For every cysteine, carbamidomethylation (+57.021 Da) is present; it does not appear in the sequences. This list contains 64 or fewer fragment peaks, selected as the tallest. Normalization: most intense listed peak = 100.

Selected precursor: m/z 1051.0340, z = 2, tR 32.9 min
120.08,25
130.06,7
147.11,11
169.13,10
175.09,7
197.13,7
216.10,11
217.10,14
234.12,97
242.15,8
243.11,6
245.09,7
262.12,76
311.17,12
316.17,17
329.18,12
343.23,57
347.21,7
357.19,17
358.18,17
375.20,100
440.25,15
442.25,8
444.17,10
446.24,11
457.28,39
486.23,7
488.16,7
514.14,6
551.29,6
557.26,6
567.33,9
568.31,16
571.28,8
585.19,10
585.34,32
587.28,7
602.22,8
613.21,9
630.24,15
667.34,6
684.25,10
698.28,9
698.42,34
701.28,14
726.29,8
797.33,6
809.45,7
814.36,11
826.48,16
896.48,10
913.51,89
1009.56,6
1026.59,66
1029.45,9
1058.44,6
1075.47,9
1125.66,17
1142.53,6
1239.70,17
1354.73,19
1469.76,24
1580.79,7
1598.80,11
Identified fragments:
ion	m/z
imm. F	120.08
y1	147.11
internal PV-28	169.13
internal PV	197.13
internal SQ	216.10
a2	234.12
internal QI	242.15
internal QN	243.11
b2-17	245.09
b2	262.12
internal NPV	311.17
internal ISQ	329.18
y3	343.23
a3	347.21
b3-18	357.19
b3-17	358.18
b3	375.20
y4-17	440.25
internal DDNV	444.17
b4	446.24
y4	457.28
y5-17	568.31
y5	585.34
y6	698.42
y7-17	809.45
y7	826.48
y8-17	896.48
y8	913.51
y9-17	1009.56
y9	1026.59
b10-17	1058.44
b10	1075.47
y10	1125.66
y11	1239.70
y12	1354.73
y13	1469.76
y14-18	1580.79
y14	1598.80
Candidates, best first:
  NFLAGEDDNVISQIQNPVK (near certain)
PTMs: none | Molecular formula: C91H145N25O32 | Calculated mass: 2100.0487 Da | Precursor mass error: +2.2 ppm | Explained intensity: 80% | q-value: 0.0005 | Organism: Cicer arietinum | Precursor neutral mass: 2100.053 Da | Stretches of unproven order: N1-F2, P17-V18

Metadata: This one is from Cicer arietinum. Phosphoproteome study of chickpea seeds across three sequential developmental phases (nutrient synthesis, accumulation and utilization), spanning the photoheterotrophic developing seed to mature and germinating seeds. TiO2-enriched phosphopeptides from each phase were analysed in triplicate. The sample: material: seed; extract: TiO2 phosphopeptide enrichment. Protein cleavage by trypsin. Acquisition was done on TripleTOF 6600.